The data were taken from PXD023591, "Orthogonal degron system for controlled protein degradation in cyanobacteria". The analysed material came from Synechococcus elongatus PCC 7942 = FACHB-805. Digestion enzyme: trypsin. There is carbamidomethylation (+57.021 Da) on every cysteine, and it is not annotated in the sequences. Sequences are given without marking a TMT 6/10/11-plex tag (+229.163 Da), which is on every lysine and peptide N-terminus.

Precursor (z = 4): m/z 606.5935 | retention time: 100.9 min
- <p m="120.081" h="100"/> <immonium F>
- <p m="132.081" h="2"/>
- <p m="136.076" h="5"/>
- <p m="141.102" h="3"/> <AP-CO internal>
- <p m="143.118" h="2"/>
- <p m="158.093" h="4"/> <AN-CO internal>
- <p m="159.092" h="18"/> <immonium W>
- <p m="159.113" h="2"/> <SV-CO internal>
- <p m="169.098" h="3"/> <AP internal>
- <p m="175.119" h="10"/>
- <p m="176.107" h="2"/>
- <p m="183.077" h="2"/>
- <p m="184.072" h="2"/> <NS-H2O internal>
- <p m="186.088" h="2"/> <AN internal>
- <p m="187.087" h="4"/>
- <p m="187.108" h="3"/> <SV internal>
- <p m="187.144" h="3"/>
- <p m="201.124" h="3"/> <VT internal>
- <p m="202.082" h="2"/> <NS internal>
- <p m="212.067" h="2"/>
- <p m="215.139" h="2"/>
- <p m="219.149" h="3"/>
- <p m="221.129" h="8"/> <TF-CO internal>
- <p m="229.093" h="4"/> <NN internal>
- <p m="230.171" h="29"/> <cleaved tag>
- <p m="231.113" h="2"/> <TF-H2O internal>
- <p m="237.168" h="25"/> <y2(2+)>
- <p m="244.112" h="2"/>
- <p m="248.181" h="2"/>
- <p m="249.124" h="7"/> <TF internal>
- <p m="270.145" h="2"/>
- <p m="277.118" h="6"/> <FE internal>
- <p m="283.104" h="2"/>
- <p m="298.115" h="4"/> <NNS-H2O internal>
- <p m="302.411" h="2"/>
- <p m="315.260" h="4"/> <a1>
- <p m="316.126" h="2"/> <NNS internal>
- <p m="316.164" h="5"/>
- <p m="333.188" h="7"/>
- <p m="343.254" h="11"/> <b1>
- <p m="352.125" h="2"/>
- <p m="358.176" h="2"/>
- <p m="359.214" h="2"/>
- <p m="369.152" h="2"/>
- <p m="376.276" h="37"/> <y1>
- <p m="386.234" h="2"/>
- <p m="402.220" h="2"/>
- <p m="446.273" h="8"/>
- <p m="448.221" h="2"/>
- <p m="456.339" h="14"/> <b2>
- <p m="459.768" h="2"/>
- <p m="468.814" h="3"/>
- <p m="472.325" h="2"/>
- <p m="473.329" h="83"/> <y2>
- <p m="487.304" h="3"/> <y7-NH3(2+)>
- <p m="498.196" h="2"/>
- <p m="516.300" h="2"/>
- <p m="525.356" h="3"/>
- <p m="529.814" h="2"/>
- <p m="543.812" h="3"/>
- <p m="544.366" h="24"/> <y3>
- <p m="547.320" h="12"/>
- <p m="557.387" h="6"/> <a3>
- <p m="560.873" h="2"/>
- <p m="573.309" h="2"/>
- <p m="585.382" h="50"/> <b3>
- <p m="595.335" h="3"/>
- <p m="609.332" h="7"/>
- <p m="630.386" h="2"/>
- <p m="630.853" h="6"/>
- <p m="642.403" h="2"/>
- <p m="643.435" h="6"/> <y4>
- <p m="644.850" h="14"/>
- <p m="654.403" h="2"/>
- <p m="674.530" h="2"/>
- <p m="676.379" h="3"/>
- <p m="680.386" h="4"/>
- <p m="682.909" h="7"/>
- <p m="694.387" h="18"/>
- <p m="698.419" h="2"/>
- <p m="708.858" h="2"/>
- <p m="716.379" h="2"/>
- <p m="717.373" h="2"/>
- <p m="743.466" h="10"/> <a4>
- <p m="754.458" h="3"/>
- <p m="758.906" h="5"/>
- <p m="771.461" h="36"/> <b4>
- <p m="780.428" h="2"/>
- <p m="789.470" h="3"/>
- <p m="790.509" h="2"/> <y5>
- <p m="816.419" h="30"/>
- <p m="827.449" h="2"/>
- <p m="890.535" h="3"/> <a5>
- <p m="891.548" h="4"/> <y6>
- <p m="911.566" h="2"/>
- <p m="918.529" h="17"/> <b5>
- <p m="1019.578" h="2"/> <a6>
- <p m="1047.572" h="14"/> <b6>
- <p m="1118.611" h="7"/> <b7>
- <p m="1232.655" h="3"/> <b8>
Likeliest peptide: LLEWFEANNSVTFVAPK
P(correct): 99%
Elemental formula: C109[13C]8H177N23[15N]2O30
Calculated monoisotopic mass: 2422.3302 Da
Explained intensity: 70%
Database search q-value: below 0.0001
Probable co-eluting peptide: EVDRPFLMAVEDVFTITGR, charge 4, m/z 606.83; its peaks: y1 175.119, y3 333.188, y4 446.273, y5 547.320, b3 573.309, y6 694.387